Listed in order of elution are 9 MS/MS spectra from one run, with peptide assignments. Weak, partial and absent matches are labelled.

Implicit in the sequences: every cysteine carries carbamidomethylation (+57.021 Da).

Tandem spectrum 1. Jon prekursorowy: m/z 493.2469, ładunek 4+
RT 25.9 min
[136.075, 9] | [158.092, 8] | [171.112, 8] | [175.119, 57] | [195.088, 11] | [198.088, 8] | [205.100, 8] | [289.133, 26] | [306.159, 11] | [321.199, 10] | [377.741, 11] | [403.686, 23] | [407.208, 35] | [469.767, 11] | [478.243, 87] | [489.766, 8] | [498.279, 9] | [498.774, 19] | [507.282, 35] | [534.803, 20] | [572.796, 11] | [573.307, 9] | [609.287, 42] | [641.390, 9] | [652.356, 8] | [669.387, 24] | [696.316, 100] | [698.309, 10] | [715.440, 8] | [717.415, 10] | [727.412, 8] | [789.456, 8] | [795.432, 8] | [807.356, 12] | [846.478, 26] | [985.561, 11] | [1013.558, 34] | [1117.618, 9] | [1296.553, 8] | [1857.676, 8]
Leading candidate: KGRPMVISSGMQSMATMR picked at isotope +2
Estimated confidence: 99%
Intensity explained: 71%
Ion assignments: 175.119 [y(1)]; 306.159 [y(2)]; 407.208 [y(3)]; 478.243 [y(4)]; 609.287 [y(5)]; 696.316 [y(6)]; 669.387 [b(6)]; 1013.558 [b(10)]; 507.282 [b(10)^2+]; 572.796 [b(11)^2+]; 158.092 [y(1)-NH3]; 289.133 [y(2)-NH3]; 807.356 [y(7)-NH3]; 403.686 [y(7)-H2O^2+]; 652.356 [b(6)-NH3]; 469.767 [b(9)-H2O^2+]; 498.279 [b(10)-H2O^2+]; 641.390 [a(6)]; 985.561 [a(10)]

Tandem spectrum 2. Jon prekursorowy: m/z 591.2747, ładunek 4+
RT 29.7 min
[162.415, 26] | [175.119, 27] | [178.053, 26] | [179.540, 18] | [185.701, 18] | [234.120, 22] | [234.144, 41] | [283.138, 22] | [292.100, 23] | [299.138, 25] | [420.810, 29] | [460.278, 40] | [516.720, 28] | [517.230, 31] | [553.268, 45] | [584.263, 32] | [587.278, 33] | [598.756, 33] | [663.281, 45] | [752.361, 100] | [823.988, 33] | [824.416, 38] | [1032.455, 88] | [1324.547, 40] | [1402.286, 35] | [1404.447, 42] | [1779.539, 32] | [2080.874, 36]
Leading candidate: KMIHDEDYYEITAAQTSMSK picked at isotope +1
Estimated confidence: 90%
Intensity explained: 34%
Ion assignments: 234.144 [y(2)]; 553.268 [y(5)]; 752.361 [y(7)]; 1032.455 [b(8)]; 516.720 [b(8)^2+]; 1324.547 [b(10)]

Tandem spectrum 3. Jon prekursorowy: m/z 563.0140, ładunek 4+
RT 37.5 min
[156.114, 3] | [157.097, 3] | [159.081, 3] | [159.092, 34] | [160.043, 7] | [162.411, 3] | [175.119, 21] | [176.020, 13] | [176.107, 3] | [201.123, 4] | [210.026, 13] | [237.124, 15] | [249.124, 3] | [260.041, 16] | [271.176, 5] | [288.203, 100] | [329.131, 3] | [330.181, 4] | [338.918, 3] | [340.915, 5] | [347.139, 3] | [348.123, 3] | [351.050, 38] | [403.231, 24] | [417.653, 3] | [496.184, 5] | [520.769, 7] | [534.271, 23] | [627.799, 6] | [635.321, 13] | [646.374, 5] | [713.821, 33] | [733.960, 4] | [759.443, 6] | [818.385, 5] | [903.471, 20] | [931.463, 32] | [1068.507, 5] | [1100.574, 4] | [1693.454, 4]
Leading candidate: CSVIRDSLHADGDWTMDIR picked at isotope +2
Estimated confidence: 99%
Intensity explained: 65%
Ion assignments: 175.119 [y(1)]; 288.203 [y(2)]; 403.231 [y(3)]; 534.271 [y(4)]; 635.321 [y(5)]; 347.139 [b(3)]; 818.385 [b(7)]; 931.463 [b(8)]; 627.799 [b(11)^2+]; 713.821 [b(13)^2+]; 271.176 [y(2)-NH3]; 329.131 [b(3)-H2O]; 903.471 [a(8)]; 201.123 [int SL]; 348.123 [int TMD]; 159.092 [imm(W)]

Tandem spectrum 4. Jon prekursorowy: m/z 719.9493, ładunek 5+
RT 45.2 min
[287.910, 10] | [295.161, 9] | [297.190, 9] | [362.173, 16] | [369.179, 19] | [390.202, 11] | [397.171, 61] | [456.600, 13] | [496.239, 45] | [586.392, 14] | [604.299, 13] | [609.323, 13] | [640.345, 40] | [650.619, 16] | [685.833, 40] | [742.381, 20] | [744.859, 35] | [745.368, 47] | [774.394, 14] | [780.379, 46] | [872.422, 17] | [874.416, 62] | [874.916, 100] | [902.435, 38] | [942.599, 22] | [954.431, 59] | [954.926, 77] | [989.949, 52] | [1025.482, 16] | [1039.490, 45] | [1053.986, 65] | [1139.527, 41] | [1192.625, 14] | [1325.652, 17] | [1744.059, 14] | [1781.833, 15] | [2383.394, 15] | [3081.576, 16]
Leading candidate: LEFVDVATGSLGQGLGAACGMAYTGKHFDKSSYR picked at isotope +2
Estimated confidence: 90%
Intensity explained: 62%
Ion assignments: 640.345 [y(5)]; 902.435 [y(7)]; 1039.490 [y(8)]; 1325.652 [y(11)]; 744.859 [y(12)^2+]; 780.379 [y(13)^2+]; 874.416 [y(15)^2+]; 954.431 [y(16)^2+]; 989.949 [y(17)^2+]; 1025.482 [y(18)^2+]; 1053.986 [y(19)^2+]; 390.202 [b(3)]; 604.299 [b(5)]; 774.394 [b(7)]; 369.179 [y(6)-H2O^2+]; 362.173 [int FVD]; 874.916 [y(15)^2+ isotope]; 954.926 [y(16)^2+ isotope]

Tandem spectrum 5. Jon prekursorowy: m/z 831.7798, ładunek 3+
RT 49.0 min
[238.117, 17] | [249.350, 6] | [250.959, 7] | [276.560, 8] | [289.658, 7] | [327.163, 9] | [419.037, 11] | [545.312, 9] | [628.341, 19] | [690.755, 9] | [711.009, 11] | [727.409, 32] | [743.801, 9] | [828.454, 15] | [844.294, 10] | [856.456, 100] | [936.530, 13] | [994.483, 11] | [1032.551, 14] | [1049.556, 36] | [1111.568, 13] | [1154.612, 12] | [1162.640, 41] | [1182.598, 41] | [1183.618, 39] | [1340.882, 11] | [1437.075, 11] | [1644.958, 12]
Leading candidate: ATRAVEVEPSAAFLNTNDVFVLK picked at isotope +2
Estimated confidence: 90%
Intensity explained: 62%
Ion assignments: 1049.556 [y(9)]; 1162.640 [y(10)]; 628.341 [b(6)]; 727.409 [b(7)]; 856.456 [b(8)]; 1111.568 [b(11)]; 1182.598 [b(12)]; 1032.551 [y(9)-NH3]; 828.454 [a(8)]; 1154.612 [a(12)]; 327.163 [int PSAA]

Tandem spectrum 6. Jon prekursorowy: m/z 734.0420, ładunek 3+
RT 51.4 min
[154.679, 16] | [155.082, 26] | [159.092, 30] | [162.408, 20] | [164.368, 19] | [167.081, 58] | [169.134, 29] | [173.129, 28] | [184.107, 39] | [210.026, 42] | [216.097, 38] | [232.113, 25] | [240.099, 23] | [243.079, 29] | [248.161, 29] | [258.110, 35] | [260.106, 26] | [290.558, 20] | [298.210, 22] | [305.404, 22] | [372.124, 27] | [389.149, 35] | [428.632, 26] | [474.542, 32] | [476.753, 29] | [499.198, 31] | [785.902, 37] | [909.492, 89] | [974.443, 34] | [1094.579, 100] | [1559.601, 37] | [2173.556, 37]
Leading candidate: QMEQISQFLNAAEKYGITK picked at isotope +1
Estimated confidence: 90%
Intensity explained: 39%
Ion assignments: 248.161 [y(2)]; 909.492 [y(8)]; 1094.579 [y(10)]; 260.106 [b(2)]; 389.149 [b(3)]; 243.079 [b(2)-NH3]; 372.124 [b(3)-NH3]; 499.198 [b(4)-H2O]; 974.443 [b(8)-H2O]; 232.113 [a(2)]

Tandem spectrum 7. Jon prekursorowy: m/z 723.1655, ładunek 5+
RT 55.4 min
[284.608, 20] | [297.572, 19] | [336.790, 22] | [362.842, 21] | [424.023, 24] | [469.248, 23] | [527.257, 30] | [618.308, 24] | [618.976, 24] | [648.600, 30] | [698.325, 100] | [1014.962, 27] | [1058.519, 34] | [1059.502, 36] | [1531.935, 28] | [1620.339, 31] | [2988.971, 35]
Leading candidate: SRPQNDLQNVTLQPGDFVVHIINMDWGMKEK picked at isotope +2
Estimated confidence: 60%
Next best: something unlisted (prob. 40%)
Ion assignments: 1058.519 [y(18)^2+]; 469.248 [b(4)]; 698.325 [b(6)]; 527.257 [b(9)^2+]; 618.308 [b(11)-H2O^2+]

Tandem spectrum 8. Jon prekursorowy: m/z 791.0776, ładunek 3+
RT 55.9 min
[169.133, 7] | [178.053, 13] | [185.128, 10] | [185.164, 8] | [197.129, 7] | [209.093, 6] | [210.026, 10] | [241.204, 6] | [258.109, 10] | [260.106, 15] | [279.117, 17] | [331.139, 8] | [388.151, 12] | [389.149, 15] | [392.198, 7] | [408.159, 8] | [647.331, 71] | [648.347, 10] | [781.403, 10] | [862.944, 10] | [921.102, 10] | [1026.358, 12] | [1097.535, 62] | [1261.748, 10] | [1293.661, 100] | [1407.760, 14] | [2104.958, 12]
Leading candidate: LAMQEFMILPVGASTFKEAMR picked at isotope +1
Estimated confidence: 60%
Next best: something unlisted (prob. 40%)
Ion assignments: 781.403 [y(6)]; 1097.535 [y(10)]; 1293.661 [y(12)]; 647.331 [y(12)^2+]; 185.128 [b(2)]; 169.133 [int PV-CO]; 197.129 [int PV]; 258.109 [int QE]; 260.106 [int MQ]; 279.117 [int FM]; 389.149 [int MQE]; 392.198 [int FMI]; 408.159 [int EFM]

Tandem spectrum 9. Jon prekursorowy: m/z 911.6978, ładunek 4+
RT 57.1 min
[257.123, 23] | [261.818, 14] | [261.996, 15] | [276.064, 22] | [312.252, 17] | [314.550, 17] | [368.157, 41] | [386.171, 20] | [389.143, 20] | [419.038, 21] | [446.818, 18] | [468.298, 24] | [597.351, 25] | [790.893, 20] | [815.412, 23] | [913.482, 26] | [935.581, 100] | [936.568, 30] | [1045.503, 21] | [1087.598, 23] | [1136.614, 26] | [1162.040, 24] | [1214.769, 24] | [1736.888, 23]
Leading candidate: QGAEPPTFTGWFQAWDPKMWETDPLKTIHAR picked at isotope +2
Estimated confidence: 60%
Next best: something unlisted (prob. 40%)
Ion assignments: 597.351 [y(5)]; 935.581 [y(8)]; 468.298 [y(8)^2+]; 257.123 [b(3)]; 386.171 [b(4)]; 790.893 [y(13)-NH3^2+]; 368.157 [b(4)-H2O]

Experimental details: Species sampled: Salmo salar. Skin mucus soluble protein (20 µg in PBS, pH 8 with ammonium bicarbonate) digested with trypsin overnight; nanoLC (Ultimate 3000) coupled to Q Exactive LC-MS/MS; MaxQuant label-free (MaxLFQ) quantification against salmon proteome. Sample details: material: skin mucus; time: 7 weeks of feeding. The protein sample was treated with trypsin for digestion. Instrument used: Q Exactive. Fragmentation used: HCD.